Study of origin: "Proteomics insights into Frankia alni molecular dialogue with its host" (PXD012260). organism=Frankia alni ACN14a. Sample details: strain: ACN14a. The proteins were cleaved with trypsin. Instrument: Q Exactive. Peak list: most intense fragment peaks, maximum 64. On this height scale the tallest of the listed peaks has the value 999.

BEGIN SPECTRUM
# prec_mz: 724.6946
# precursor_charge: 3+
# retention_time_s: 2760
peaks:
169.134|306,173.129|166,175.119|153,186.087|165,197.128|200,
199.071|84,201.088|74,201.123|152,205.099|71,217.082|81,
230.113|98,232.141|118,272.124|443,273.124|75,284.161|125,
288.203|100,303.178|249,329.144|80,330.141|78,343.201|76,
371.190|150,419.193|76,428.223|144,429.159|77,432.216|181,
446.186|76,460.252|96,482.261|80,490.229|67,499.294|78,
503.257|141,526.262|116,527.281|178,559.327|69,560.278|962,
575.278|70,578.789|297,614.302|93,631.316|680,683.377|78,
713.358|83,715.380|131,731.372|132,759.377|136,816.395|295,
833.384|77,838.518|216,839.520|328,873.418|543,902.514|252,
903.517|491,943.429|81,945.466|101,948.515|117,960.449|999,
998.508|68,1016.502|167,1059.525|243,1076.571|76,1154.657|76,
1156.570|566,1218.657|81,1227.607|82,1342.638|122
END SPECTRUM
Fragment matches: 175.12 y1 +R; 232.14 y2 +G; 303.18 y3 +A; 432.22 y4 +E; 503.26 y5 +A; 560.28 y6 +G; 631.32 y7 +A; 759.38 y8 +Q; 816.40 y9 +G; 873.42 y10 +G; 960.45 y11 +S; 1059.53 y12 +V; 1156.57 y13 +P; 578.79 y13^2; 1227.61 y14 +A; 614.30 y14^2; 1342.64 y15 +D; 272.12 b3 +AAE; 371.19 b4 +V; 527.28 b6 +GV; 731.37 b8 +GF; 945.47 b10 +VD; 1016.50 b11 +A; 943.43 y11-NH3; 713.36 b8-H2O; 169.13 int. PV-CO; 186.09 int. GQ; 197.13 int. PV; 201.09 int. AE; 205.10 int. GF; 284.16 int. PVS; 329.14 int. AGAE; 330.14 int. SGGQ; 419.19 int. GFVD; 526.26 int. PVSGGQ
Assignment: AAEVGVGFVDAPVSGGQAGAEAGR [firm]
Modifications: none; Formula: C92H146N28O33; Intensity explained: 70%; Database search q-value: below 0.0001; Protein match: 3-hydroxyisobutyrate dehydrogenase (mmsB, Q0RCX7); Protein's organism: Frankia alni; Order not fixed by the main ion series: A1-E3, G5-V6, G7-F8